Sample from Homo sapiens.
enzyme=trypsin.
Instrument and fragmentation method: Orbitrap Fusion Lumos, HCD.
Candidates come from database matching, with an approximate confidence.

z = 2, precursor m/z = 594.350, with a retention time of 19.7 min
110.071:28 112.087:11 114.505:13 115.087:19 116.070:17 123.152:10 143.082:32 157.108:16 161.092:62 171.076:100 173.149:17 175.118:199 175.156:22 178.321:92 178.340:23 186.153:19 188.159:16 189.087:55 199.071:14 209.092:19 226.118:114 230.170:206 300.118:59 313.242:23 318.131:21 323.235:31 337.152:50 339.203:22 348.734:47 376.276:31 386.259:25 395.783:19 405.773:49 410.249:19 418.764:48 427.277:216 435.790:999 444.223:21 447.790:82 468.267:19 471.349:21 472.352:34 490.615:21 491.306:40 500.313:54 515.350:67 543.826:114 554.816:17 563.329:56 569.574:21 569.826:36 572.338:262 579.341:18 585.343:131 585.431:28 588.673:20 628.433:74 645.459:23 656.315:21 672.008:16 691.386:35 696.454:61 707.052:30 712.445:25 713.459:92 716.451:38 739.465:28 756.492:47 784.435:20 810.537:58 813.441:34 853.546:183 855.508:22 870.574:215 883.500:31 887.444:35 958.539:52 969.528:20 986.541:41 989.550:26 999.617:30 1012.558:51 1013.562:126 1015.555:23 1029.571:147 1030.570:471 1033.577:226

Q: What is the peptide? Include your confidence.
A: TSEPQLK(+229.16)R (near certain, 99%)

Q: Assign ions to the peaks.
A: 112.087 imm(R-NH3); 157.108 y1-H2O; 161.092 a2; 171.076 b2-H2O; 175.118 y1; 189.087 b2; 226.118 int PQ; 230.170 intact tag; 300.118 b3-H2O; 318.131 b3; 339.203 int PQL; 427.277 y5-NH3^2+; 435.790 y5^2+; 471.349 int LK(+229.16); 491.306 y6-H2O^2+; 500.313 y6^2+; 515.350 y2-NH3; 543.826 y7^2+; 585.343 prec-H2O^2+; 628.433 y3-NH3; 645.459 y3; 656.315 b6; 756.492 y4-NH3; 853.546 y5-NH3; 870.574 y5; 999.617 y6

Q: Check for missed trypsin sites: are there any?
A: 1 left uncut: after K7.

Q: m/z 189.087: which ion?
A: Peak m/z 189.087 -> b2: the first 2 residues (TS), charge 1+.

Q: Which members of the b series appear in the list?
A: b2, b3 and b6.

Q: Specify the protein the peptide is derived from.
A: Uncharacterized protein C11orf98 (C11orf98, E9PRG8), residues 97 to 104.